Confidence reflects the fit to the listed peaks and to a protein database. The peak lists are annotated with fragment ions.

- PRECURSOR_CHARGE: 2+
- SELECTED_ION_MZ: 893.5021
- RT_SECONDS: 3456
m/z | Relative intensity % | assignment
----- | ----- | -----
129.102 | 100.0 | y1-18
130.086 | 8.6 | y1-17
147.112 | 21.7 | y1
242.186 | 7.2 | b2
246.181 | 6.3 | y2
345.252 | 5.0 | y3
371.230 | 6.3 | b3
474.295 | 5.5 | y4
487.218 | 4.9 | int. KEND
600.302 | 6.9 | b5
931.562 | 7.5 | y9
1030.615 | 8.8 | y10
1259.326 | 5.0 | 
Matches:
1. IKENDGVVTGSVIEVVK (0.99)
Calculated monoisotopic mass: 1784.9884 Da | Matched intensity: 97% | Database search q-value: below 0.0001 | Neutral mass: 1784.990 Da | Order taken from the database: I1-K2, N4-D5, G6-V7, T9-I13

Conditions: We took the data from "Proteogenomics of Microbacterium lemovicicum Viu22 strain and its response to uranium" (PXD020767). Biological source: Microbacterium sp. LEw-1055. Experimental condition: strain: Viu22. Peptides were generated by digestion with trypsin. MS instrument: Q Exactive HF.